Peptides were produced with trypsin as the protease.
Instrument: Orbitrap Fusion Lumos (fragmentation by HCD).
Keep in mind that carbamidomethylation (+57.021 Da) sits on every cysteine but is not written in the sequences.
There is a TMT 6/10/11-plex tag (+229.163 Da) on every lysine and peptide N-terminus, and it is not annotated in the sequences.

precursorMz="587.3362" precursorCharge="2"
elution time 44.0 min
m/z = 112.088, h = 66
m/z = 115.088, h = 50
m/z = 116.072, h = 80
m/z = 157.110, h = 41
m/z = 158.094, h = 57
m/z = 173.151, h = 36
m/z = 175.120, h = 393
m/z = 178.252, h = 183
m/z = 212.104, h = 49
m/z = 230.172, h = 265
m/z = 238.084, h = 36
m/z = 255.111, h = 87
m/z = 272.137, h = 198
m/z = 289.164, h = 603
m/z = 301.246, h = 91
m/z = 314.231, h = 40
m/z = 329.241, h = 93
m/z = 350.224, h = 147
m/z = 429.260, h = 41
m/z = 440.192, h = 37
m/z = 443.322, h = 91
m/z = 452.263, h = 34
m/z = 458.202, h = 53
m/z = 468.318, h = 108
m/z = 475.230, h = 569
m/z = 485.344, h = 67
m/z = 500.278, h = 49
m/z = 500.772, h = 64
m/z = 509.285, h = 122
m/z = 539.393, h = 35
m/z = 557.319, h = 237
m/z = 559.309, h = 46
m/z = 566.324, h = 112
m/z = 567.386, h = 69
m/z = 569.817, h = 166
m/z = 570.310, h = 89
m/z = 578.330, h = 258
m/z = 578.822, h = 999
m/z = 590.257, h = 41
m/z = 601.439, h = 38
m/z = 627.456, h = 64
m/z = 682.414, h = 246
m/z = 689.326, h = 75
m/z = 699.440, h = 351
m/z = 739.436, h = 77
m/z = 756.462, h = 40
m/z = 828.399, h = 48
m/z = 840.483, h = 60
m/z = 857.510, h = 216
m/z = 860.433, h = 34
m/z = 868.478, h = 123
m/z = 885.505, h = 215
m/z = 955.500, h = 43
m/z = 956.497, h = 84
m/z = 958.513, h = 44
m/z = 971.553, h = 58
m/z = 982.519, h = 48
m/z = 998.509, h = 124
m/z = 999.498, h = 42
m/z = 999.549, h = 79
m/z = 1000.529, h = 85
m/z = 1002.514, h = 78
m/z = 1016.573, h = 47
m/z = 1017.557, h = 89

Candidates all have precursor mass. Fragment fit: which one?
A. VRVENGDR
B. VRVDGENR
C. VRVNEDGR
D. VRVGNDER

B

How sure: 99%
Ions assigned: 578.822: p-NH3²⁺; 289.164: y2; 475.230: y4; 175.120: y1; 699.440: b4; 230.172: intact tag; 578.330: p-H2O²⁺; 682.414: b4-NH3; 857.510: a6; 885.505: b6; 272.137: y2-NH3; 350.224: b4²⁺; 868.478: b6-NH3; 468.318: b2-NH3; 329.241: b1; 301.246: a1; 999.549: b7; 739.436: b5-NH3; 689.326: y6; 567.386: b3-NH3; 485.344: b2; 112.088: immonium R-NH3; 971.553: a7; 158.094: y1-NH3; 458.202: y4-NH3; 500.278: b7²⁺; 828.399: y7-NH3; 982.519: b7-NH3; 590.257: y5; 157.110: y1-H2O; 756.462: b5